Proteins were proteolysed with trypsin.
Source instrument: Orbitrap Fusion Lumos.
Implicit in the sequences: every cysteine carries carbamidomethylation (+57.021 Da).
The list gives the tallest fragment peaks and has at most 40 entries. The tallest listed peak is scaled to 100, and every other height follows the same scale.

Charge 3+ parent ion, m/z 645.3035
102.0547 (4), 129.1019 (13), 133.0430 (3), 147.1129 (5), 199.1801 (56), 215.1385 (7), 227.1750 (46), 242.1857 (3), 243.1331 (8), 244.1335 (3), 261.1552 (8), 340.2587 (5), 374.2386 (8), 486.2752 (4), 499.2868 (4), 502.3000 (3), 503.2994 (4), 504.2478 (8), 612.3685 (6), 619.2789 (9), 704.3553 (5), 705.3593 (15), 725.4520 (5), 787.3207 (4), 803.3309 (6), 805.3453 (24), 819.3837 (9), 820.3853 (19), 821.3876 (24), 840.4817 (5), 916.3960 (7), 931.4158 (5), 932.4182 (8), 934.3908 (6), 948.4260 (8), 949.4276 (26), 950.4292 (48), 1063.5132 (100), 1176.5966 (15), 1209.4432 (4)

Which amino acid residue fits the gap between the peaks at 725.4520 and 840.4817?
The gap comes to 115.0297. The residue that fits is aspartate (D), residue mass 115.0269.

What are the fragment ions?
147.1129: y_1 +K | 261.1552: y_2 +N | 504.2478: y_4 +GW | 619.2789: y_5 +D | 805.3453: y_7 +GE | 934.3908: y_8 +E | 1209.4432: y_10 +DC | 242.1857: b_2 +LK | 499.2868: b_4 +EQ | 612.3685: b_5 +L | 725.4520: b_6 +L | 840.4817: b_7 +D | 129.1019: y_1-H2O | 102.0547: immonium E | 133.0430: immonium C(cam)

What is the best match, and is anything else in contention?
1. LKEQLLDCEGEDGWNK: very strong

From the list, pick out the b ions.
b2, b4, b5, b6 and b7.

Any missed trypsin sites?
After K2; 1 in total.

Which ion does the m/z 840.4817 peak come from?
mz=840.4817; ion=b_7; description=the first 7 residues (LKEQLLD), charge 1+

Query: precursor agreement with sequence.
The calculated m/z comes out at 645.3035, for an error of 0.0 ppm.